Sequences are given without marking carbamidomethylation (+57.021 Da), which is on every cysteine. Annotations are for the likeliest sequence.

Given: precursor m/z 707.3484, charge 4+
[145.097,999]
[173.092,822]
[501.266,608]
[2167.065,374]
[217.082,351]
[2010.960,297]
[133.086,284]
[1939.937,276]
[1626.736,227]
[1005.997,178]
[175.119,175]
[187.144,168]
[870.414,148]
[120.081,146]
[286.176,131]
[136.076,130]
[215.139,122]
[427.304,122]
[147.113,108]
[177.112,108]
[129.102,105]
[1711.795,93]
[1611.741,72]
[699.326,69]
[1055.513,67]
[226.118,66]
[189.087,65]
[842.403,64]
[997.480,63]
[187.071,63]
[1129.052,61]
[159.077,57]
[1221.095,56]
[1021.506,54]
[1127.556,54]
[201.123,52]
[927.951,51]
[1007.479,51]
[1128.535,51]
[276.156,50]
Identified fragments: y1-H2O = 129.10 | a2 = 145.10 | y1 = 147.11 | internal AS = 159.08 | b2 = 173.09 | internal DA = 187.07 | internal LT-CO = 187.14 | internal TD-CO = 189.09 | internal SL = 201.12 | internal LT = 215.14 | internal TD = 217.08 | internal PQ = 226.12 | y2 = 276.16 | b3 = 286.18 | y4 = 501.27 | b8-H2O = 699.33 | y15 2+ = 870.41 | y18-NH3 2+ = 997.48 | y18 2+ = 1006.00 | y21 2+ = 1127.56 | y14 = 1626.74 | b18 = 1711.80 | y17 = 1939.94 | y18 = 2010.96 | y20 = 2167.07
Suggested sequence: TALTDASGVASLLTTAEAVICEIPQEK with a calcium ion in place of two protons (+37.947 Da); the site is not settled (highly likely, 90%)
Measured neutral mass: 2825.364 Da

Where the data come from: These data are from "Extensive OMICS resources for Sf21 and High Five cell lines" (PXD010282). The study covers Spodoptera frugiperda and Trichoplusia ni. The sample: strain: Sf21; material: cells; extract: tryptic peptides, high pH reversed-phase prefractionated; method: MaxQuant Andromeda peak list, HCD FTMS. Digest: trypsin. The peak lists were processed by MaxQuant, which moves fragments of known charge to their 1+ m/z.